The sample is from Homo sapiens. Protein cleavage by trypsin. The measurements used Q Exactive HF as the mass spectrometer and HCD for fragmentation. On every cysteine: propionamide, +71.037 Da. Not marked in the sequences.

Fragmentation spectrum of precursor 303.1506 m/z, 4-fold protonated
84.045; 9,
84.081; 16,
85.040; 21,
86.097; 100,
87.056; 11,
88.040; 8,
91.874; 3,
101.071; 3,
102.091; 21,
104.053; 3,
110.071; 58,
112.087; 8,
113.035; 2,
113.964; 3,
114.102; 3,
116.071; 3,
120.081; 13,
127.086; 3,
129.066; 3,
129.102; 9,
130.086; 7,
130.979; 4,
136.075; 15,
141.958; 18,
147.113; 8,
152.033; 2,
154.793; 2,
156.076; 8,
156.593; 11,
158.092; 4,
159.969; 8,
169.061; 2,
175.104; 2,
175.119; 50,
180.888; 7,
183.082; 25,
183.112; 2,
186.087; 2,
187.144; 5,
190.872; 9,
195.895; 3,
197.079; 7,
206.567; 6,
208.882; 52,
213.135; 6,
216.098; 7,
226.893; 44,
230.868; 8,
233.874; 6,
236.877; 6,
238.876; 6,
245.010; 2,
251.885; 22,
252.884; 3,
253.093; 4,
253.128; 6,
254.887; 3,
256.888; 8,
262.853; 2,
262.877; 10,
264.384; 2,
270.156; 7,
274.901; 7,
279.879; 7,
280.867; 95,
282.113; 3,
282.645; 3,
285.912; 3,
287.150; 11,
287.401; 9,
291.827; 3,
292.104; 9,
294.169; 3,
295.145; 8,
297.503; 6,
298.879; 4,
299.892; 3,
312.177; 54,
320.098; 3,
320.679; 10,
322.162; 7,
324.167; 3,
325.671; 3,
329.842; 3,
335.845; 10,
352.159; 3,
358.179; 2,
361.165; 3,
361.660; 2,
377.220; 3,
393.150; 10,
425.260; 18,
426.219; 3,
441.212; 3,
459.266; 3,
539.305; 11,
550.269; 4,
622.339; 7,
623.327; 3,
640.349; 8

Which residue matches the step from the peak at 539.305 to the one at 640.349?
Spacing 101.044 -> threonine (T), residue mass 101.048.

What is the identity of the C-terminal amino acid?
Arginine (R)

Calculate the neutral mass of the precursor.
1208.573 Da, found by subtracting 1.00728 from the m/z and multiplying the difference by 4.

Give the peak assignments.
y1 +R	175.119
y2 +H	312.177
y2++	156.593
y3 +L	425.260
y3++	213.135
y4 +N	539.305
y4++	270.156
y5 +T	640.349
y5++	320.679
y6++ +L	377.220
y7+++ +H	297.503
y8+++ +D	335.845
y1-NH3	158.092
y2-H2O	294.169
y5-H2O	622.339
y5-NH3	623.327
b4-CH4SO	393.150
parent-CH4SO++++	287.150
imm. L/I	86.097
imm. N	87.056
imm. D	88.040
imm. M	104.053
imm. H	110.071
imm. R-NH3	112.087
parent-CH4SO++++ isotope	287.401

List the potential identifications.
M[Oxidation]GDHLTNLHR
ID confidence: 99%
Not ruled out: none close

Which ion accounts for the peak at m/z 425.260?
What appears at m/z 425.260 is y3, namely the last 3 residues (LHR), charge 1+.

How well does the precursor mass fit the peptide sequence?
The mass error is +1.0 ppm, as the calculated m/z is 303.1503.

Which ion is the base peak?
m/z 86.097: imm. L/I, the immonium ion of leucine or isoleucine.